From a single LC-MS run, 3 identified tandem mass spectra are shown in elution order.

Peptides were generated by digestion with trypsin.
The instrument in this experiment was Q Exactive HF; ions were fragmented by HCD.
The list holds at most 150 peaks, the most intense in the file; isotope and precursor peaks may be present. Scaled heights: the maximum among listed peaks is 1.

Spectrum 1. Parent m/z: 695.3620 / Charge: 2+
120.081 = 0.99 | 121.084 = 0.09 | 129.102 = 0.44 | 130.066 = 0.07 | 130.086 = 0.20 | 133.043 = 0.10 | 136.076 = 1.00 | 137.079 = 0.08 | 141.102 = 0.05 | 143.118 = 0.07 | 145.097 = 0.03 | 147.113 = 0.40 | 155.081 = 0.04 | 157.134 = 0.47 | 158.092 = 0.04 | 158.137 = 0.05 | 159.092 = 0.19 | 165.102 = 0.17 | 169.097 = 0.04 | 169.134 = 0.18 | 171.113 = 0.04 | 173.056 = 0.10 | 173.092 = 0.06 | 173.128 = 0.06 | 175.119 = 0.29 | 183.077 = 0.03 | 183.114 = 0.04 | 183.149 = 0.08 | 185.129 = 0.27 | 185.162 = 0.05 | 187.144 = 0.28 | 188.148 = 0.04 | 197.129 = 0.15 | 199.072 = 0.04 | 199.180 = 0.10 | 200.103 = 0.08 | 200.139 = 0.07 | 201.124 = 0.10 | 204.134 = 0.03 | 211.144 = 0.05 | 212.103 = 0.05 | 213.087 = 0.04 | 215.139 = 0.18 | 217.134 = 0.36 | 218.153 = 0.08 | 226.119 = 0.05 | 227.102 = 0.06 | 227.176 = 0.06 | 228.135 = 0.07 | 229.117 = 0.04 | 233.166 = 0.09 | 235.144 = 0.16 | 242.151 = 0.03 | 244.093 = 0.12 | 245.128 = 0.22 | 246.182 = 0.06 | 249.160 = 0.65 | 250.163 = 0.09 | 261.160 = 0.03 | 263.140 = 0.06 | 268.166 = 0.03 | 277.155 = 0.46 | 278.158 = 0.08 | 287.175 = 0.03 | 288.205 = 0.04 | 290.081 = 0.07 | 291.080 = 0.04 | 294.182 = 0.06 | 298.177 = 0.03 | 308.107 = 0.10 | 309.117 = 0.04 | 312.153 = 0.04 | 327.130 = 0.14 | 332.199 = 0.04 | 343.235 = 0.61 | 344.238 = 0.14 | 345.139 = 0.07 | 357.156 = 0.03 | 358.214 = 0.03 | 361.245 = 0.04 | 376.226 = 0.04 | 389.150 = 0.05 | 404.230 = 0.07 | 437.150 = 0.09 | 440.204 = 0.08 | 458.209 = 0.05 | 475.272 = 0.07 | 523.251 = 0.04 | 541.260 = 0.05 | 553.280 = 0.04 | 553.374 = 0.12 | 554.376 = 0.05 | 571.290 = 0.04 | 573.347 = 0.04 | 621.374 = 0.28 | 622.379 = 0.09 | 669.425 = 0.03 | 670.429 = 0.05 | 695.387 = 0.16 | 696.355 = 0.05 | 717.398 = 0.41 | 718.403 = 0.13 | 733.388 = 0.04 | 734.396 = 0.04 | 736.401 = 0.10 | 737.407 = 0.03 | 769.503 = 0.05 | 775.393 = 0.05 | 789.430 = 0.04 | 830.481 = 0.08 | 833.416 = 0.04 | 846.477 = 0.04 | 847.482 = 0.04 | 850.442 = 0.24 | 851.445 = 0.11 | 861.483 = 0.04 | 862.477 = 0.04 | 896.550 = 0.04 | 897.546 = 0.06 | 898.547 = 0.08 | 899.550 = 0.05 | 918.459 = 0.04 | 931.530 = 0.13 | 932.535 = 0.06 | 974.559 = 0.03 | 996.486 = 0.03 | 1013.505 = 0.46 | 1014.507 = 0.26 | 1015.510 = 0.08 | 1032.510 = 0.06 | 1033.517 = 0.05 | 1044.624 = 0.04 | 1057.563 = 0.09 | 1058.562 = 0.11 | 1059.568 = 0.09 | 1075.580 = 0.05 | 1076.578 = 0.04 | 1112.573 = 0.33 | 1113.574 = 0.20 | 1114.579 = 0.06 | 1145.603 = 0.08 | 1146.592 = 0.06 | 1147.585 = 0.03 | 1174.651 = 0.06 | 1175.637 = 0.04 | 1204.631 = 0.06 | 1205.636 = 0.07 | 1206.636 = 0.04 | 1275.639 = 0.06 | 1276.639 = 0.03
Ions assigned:
immonium Y	136.08
a2+	249.16
b2+	277.16
y8+	1013.51
y9+	1112.57
y1+	175.12
y5+	621.37
y8+ 13C	1014.51
y7+	850.44
y9+ 13C	1113.57
y7+ 13C	851.45
y6+	736.40
y5+ 13C	622.38
a2+ 13C	250.16
b2+ 13C	278.16
immonium Y 13C	137.08
y8+ 13C2	1015.51
y9+ 13C2	1114.58
y10+	1275.64
b3+	376.23
y1-NH3+	158.09
y2+	288.21
y7-NH3+	833.42
y6+ 13C	737.41
b3-H2O+	358.21
y10+ 13C	1276.64
y8-NH3+	996.49
Proposed peptide: LYVYNDGYLLR with an M+1 precursor
How sure: strong, 90%
Elemental formula: C66H97N15O18; Share of listed intensity explained: 30%

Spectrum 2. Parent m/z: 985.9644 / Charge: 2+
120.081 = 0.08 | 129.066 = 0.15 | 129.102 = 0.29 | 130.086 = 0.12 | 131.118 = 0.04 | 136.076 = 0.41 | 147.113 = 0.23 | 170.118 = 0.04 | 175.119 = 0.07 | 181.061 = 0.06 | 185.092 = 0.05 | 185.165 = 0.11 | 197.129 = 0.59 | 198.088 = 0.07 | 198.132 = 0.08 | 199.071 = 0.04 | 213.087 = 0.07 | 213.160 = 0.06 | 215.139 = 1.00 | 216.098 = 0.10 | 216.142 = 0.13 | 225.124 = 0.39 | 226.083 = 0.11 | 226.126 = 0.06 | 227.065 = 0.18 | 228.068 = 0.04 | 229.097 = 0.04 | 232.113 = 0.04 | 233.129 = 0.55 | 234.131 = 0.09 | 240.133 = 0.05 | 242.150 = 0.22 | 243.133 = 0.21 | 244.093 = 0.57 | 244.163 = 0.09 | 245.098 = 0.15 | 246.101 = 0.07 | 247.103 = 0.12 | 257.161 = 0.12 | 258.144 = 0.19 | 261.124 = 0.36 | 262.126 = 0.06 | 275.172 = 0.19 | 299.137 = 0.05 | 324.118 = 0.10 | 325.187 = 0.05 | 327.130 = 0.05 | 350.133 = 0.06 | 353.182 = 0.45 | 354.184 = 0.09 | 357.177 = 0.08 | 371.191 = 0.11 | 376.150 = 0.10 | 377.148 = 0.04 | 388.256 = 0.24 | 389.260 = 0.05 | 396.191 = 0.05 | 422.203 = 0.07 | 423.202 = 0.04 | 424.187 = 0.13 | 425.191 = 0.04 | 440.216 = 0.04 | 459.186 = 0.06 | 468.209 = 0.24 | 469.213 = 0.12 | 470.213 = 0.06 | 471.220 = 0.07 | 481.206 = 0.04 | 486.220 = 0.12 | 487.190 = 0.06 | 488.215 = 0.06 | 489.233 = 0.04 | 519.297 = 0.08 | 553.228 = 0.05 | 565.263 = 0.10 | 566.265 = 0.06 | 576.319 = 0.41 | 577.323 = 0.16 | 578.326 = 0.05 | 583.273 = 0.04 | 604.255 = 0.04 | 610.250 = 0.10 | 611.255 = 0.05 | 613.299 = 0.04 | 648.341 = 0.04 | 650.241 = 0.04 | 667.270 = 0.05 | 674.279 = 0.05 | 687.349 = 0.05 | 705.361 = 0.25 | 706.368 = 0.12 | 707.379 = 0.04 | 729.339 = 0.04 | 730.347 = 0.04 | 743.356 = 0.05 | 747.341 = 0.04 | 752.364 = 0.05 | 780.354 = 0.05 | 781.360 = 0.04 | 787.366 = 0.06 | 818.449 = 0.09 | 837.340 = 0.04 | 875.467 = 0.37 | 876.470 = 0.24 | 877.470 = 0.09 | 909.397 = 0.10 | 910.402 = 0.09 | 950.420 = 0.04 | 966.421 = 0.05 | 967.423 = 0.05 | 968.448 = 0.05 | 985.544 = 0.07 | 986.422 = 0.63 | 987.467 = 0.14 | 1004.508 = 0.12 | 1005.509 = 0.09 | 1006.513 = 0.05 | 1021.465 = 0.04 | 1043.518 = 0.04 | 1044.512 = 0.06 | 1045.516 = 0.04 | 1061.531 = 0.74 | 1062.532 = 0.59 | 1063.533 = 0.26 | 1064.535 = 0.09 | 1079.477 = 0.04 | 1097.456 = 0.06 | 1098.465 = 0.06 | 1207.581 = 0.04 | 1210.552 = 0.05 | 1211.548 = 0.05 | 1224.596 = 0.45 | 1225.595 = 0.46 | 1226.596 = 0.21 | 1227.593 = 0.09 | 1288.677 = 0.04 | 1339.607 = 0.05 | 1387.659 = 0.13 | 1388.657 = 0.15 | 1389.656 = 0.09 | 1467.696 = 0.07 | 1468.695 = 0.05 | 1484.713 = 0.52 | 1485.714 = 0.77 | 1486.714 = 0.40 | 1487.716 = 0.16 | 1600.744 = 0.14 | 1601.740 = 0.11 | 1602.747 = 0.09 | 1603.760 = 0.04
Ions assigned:
a2+	215.14
y13+ 13C	1485.71
y10+	1061.53
y10+ 13C	1062.53
internal-QD	244.09
internal-PY-CO	233.13
y13+	1484.71
y11+ 13C	1225.60
y11+	1224.60
b3-H2O+	353.18
y5+	576.32
immonium Y	136.08
y13+ 13C2	1486.71
b2-H2O+	225.12
y8+	875.47
internal-PY	261.12
y1-H2O+	129.10
y10+ 13C2	1063.53
y6+	705.36
y3+	388.26
y8+ 13C	876.47
b4-H2O+	468.21
y1+	147.11
internal-IQ	242.15
b2+	243.13
y11+ 13C2	1226.60
y2-NH3+	258.14
y2+	275.17
y5+ 13C	577.32
y13+ 13C3	1487.72
internal-QD 13C	245.10
y12+ 13C	1388.66
internal-PYY	424.19
y12+	1387.66
a2+ 13C	216.14
y1-NH3+	130.09
y6+ 13C	706.37
b4+	486.22
b4-H2O+ 13C	469.21
y2-H2O+	257.16
y9+	1004.51
b3+	371.19
b7+	909.40
b5-H2O+	565.26
internal-QD-CO	216.10
internal-DPY	376.15
internal-PYYGE	610.25
y8+ 13C2	877.47
b3-H2O+ 13C	354.18
internal-PY-CO 13C	234.13
y11+ 13C3	1227.59
y10+ 13C3	1064.54
y12+ 13C2	1389.66
y9+ 13C	1005.51
y7+	818.45
b7+ 13C	910.40
y4+	519.30
internal-IQD	357.18
y13-NH3+	1467.70
internal-DP	213.09
b5-H2O+ 13C	566.27
b4-H2O+ 13C2	470.21
internal-PY 13C	262.13
y10-NH3+	1044.51
b2-H2O+ 13C	226.13
internal-YGE	350.13
y3+ 13C	389.26
y5+ 13C2	578.33
internal-PYYGEG	667.27
b8+	966.42
y13-NH3+ 13C	1468.70
y6-H2O+	687.35
y9+ 13C2	1006.51
internal-DP-CO	185.09
b8+ 13C	967.42
internal-PYYGE 13C	611.26
b5+	583.27
y10-H2O+	1043.52
y10-NH3+ 13C	1045.52
internal-PYYG	481.21
internal-PYY 13C	425.19
Proposed peptide: EIQDPYYGEGLEGMLQK with an M+1 precursor
How sure: very strong, 99%
Elemental formula: C87H132N20O30S; Share of listed intensity explained: 75%

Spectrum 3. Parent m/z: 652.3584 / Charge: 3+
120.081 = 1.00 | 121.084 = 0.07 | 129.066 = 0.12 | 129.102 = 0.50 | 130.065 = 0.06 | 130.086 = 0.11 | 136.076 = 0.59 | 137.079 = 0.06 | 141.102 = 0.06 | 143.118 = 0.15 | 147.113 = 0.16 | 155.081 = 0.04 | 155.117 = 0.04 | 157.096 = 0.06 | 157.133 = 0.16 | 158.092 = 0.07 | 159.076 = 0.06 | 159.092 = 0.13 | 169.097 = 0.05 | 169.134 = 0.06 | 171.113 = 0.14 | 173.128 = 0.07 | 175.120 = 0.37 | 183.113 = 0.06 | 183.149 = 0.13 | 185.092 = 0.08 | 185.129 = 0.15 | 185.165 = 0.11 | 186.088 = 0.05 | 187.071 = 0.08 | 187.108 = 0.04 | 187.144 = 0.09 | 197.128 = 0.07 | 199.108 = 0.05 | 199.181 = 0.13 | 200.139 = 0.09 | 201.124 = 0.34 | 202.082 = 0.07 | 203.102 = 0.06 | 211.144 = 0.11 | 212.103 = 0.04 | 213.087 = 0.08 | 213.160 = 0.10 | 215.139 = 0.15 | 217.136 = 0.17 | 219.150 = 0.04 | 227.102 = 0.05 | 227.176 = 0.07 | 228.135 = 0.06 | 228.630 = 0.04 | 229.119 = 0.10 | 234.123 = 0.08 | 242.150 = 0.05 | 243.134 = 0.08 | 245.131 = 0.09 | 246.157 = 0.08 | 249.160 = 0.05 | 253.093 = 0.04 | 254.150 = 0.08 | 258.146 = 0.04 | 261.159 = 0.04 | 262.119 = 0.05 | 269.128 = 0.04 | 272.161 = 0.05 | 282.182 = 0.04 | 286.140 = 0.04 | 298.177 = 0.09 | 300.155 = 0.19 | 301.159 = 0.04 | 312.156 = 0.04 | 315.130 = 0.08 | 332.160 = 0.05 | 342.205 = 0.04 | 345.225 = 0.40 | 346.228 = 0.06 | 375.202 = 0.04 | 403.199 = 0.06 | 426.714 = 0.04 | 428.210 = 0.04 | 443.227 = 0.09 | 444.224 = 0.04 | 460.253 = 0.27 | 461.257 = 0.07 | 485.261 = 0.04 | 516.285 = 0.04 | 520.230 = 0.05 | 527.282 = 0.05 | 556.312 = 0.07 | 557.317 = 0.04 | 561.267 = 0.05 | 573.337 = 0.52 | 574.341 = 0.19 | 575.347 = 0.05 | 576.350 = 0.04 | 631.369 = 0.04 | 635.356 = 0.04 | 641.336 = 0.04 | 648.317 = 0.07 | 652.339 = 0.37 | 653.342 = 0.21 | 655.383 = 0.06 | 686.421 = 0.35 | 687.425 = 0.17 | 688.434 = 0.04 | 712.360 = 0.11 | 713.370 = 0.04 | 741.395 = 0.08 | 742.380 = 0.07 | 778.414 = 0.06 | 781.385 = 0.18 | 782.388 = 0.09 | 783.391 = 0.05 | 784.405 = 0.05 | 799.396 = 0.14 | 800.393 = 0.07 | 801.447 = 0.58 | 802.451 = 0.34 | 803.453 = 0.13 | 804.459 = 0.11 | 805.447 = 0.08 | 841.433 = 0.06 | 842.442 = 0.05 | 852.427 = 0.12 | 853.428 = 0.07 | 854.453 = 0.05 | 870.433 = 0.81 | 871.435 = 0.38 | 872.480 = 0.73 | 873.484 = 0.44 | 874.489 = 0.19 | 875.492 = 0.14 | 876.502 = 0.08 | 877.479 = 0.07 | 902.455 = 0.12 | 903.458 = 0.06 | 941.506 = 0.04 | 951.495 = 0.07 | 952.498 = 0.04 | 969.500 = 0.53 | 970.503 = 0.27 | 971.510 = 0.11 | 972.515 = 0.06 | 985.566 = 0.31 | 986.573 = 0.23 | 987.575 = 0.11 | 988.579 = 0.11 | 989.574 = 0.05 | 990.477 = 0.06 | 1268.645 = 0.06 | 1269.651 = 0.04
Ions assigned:
b10+	870.43
y8+	872.48
y7+	801.45
b11+	969.50
y5+	573.34
y8+ 13C	873.48
y3+	345.23
b10+ 13C	871.44
y1+	175.12
y6+	686.42
internal-DI-CO	201.12
y7+ 13C	802.45
y9+	985.57
b11+ 13C	970.50
y4+	460.25
y9+ 13C	986.57
y8+ 13C2	874.49
y5+ 13C	574.34
internal-LAD	300.16
b9-H2O+	781.39
y6+ 13C	687.43
internal-LA-CO	157.13
internal-AV-CO	143.12
internal-LA	185.13
internal-AV	171.11
b9+	799.40
y8+ 13C3	875.49
y7+ 13C2	803.45
internal-II-CO	199.18
b10-H2O+	852.43
b2+	129.07
y7+ 13C3	804.46
internal-VL-CO	185.17
y9+ 13C3	988.58
b8+	712.36
b11+ 13C2	971.51
y9+ 13C2	987.58
internal-DI	229.12
internal-VL	213.16
b5+	443.23
b9-H2O+ 13C	782.39
y2+	246.16
b4+	315.13
internal-GE	187.07
y4+ 13C	461.26
y5-NH3+	556.31
b11-H2O+	951.50
b10-H2O+ 13C	853.43
b9+ 13C	800.39
a3+	158.09
internal-II	227.18
y3+ 13C	346.23
internal-AS	159.08
b14+	1268.65
b11+ 13C3	972.52
internal-PTASAV	527.28
b3+	186.09
y5+ 13C2	575.35
b9-H2O+ 13C2	783.39
internal-PT	199.11
a10+	842.44
a11+	941.51
internal-EK	258.15
y6+ 13C2	688.43
y5-NH3+ 13C	557.32
internal-DII	342.21
b14+ 13C	1269.65
internal-DVA	286.14
internal-LAD 13C	301.16
b11-H2O+ 13C	952.50
b10-H2O++	426.71
Proposed peptide: GAGEKPTASAVLADIIDVAR with an M+1 precursor
How sure: very strong, 99%
Elemental formula: C84H144N24O29; Share of listed intensity explained: 61%